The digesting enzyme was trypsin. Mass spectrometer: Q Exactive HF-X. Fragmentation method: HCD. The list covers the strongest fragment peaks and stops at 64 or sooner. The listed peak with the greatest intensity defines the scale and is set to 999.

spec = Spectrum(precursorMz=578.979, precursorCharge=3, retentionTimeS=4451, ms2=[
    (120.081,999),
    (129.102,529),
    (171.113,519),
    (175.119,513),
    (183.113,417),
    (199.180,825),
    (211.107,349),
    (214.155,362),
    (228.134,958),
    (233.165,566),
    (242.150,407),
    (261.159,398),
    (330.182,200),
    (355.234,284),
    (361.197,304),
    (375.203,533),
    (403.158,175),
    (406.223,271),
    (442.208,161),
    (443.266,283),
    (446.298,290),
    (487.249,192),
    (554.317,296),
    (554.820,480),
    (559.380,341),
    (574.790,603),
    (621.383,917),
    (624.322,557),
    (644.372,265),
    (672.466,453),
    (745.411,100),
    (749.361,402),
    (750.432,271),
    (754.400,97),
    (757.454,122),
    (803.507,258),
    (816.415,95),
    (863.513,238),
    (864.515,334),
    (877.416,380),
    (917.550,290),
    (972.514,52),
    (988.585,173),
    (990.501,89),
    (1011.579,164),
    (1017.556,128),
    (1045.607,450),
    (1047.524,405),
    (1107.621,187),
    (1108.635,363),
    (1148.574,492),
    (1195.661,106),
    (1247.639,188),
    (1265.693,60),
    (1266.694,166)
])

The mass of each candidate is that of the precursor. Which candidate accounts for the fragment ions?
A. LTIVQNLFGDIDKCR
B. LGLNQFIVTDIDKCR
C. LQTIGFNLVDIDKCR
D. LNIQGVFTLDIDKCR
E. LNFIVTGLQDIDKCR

E = LNFIVTGLQDIDKCR.

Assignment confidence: very strong, 99%
Ion assignments:
- 120.081: imm(F)
- 228.134: b2
- 574.790: y10^2
- 624.322: y11^2
- 375.203: b3
- 175.119: y1
- 1148.574: y10
- 1047.524: y9
- 749.361: y6
- 877.416: y7
- 211.107: b2-NH3
- 406.223: y3
- 1247.639: y11
- 754.400: y13^2
- 990.501: y8
Likely interfering peptide: LGANMLISVLK (2+), giving b2 171.113, b3 242.150, y4 446.298, y5 559.380, y6 672.466, y7 803.507, y8 917.550, y9 988.585, y10 1045.607